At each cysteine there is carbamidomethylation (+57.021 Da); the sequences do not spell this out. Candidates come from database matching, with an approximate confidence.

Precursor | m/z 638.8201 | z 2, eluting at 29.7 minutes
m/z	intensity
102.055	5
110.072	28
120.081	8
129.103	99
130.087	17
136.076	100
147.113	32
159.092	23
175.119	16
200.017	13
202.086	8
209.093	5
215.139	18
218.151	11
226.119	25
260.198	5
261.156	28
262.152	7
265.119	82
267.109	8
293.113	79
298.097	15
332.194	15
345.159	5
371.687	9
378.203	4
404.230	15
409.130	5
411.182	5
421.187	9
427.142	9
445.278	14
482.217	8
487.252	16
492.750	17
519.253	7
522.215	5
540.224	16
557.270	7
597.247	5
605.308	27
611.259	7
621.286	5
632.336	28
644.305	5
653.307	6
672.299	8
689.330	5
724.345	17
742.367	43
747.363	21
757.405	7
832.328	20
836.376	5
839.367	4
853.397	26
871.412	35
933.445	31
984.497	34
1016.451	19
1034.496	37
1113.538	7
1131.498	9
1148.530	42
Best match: KNTWDIQSER (confidence 0.99)
PTMs: none
Molecular formula: C54H85N17O19
Error: +3.8 ppm
Share of listed intensity explained: 19%
Bonds covered: 7 of 9
Neutral mass: 1275.626 Da
Ions assigned:
102.055,immonium E
159.092,immonium W
175.119,y1
226.119,b2-NH3
519.253,y4
632.336,y5
747.363,y6
933.445,y7
1034.496,y8
1131.498,y9-NH3
1148.530,y9
Another precursor seems to contribute: YEIEHCLANK/2 at m/z 638.80, with y1 147.113, y2 261.156, b2 293.113, y3 332.194, y4 445.278, y5 605.308, b5 672.299, y6 742.367, b6 832.328, y7 871.412, y8 984.497, b8 1016.451, y9 1113.538

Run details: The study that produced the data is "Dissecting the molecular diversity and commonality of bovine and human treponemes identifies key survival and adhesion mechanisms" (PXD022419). Experimental condition: organism: Treponema phagedenis; material: cell pellet. Proteins were proteolysed with trypsin. Acquired on Q Exactive.